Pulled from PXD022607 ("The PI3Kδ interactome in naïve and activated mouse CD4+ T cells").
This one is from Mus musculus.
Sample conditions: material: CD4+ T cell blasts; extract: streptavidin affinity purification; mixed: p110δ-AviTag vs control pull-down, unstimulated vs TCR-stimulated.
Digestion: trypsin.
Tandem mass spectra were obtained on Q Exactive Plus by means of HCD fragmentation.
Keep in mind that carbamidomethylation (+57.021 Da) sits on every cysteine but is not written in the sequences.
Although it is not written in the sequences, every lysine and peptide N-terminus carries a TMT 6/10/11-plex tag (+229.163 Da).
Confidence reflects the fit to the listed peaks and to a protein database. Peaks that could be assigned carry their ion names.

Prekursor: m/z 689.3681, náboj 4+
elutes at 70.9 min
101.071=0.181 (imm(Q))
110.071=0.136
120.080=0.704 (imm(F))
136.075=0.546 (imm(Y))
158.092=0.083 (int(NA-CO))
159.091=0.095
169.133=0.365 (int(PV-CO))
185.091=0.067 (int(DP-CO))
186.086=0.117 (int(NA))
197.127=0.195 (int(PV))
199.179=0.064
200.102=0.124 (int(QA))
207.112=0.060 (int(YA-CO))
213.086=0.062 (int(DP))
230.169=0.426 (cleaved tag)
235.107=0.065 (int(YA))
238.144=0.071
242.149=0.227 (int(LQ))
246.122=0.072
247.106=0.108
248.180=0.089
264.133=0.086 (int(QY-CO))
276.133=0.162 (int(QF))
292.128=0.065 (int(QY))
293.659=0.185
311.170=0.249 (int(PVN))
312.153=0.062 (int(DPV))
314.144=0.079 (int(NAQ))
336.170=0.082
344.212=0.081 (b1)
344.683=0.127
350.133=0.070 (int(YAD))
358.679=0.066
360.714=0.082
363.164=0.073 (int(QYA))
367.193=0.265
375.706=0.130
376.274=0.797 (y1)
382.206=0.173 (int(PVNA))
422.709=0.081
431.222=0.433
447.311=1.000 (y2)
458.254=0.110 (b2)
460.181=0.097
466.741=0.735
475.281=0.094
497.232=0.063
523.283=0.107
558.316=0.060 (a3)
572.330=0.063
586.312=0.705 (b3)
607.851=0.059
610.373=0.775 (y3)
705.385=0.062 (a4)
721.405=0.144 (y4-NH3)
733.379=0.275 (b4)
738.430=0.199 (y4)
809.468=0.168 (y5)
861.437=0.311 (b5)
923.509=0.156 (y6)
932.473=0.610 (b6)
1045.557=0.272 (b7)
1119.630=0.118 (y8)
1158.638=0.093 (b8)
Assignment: NNQFQALLQYADPVNAQYAK
Estimated probability: 0.99
Runners-up: none
PTMs: only the fixed ones
Calculated monoisotopic mass: 2753.4543 Da
Backbone bonds with an ion: 15 of 19
Source protein: Polypyrimidine tract-binding protein 3 (Ptbp3, Q8BHD7)
Location: 188-207
Stretches of unproven order: Q9-D12, P13-V14